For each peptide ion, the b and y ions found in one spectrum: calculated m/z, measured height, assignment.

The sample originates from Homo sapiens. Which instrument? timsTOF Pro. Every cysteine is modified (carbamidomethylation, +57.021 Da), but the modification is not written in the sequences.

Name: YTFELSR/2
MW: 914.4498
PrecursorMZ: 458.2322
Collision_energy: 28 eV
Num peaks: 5
265.118 15 b2
375.235 36 y3
504.278 46 y4
651.346 100 y5
752.394 38 y6

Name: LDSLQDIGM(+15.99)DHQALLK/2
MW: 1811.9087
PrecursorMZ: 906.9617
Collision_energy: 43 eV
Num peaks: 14
316.150 48 b3
444.318 80 y4
672.320 68 b6
709.436 65 y6
785.404 58 b7
824.462 37 y7
842.425 100 b8
971.498 35 y8
1028.519 92 y9
1141.603 37 y10
1241.547 39 b11
1256.630 68 y11
1384.689 8 y12
1440.642 34 b13

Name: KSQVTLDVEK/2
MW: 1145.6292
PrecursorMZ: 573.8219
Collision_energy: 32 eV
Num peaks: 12
344.193 29 b3
375.224 63 y3
443.261 42 b4
544.309 47 b5
603.335 71 y5
657.393 29 b6
704.383 71 y6
772.420 100 b7
803.451 21 y7
871.488 40 b8
931.509 62 y8
1018.542 80 y9

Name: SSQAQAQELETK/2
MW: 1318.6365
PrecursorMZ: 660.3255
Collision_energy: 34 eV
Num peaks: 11
248.160 72 y2
303.130 92 b3
377.203 54 y3
490.287 29 y4
502.226 57 b5
573.263 69 b6
747.388 56 y6
818.425 41 y7
946.484 100 y8
1017.521 27 y9
1145.580 46 y10

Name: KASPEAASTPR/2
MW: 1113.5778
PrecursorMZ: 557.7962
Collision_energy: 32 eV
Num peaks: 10
373.219 55 y3
460.251 22 y4
513.267 47 b5
531.289 53 y5
584.304 57 b6
602.326 40 y6
731.368 80 y7
828.421 54 y8
915.453 100 y9
986.490 41 y10

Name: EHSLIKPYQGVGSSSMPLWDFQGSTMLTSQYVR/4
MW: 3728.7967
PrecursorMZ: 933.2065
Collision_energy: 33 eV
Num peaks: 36
267.109 72 b2
274.187 50 y2
354.141 44 b3
437.251 54 y3
549.784 74 y9^2
565.309 33 y4
580.309 74 b5
593.300 47 y10^2
626.838 84 b11^2
652.341 51 y5
685.840 58 y12^2
742.381 52 b14^2
753.389 65 y6
816.888 90 y14^2
851.417 50 b16^2
866.473 15 y7
909.928 64 y15^2
956.485 65 b18^2
968.520 48 b8
997.514 47 y8
1049.525 49 b19^2
1080.516 41 y18^2
1098.561 54 y9
1107.038 51 b20^2
1124.032 80 y19^2
1180.573 52 b21^2
1185.593 100 y10
1242.615 63 y11
1244.602 51 b22^2
1273.113 50 b23^2
1316.629 50 b24^2
1317.620 58 y24^2
1370.673 43 y12
1432.673 68 b26^2
1632.769 24 y14
1701.827 30 b16

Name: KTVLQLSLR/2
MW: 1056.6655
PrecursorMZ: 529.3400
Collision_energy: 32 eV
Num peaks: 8
329.218 63 b3
375.235 46 y3
488.319 30 y4
616.378 38 y5
683.445 57 b6
729.462 85 y6
828.530 66 y7
929.578 100 y8

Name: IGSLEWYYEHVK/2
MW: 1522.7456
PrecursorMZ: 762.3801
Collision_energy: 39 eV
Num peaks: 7
383.240 100 y3
512.283 57 y4
675.346 67 y5
838.409 74 y6
1024.489 29 y7
1153.531 48 y8
1410.669 41 y11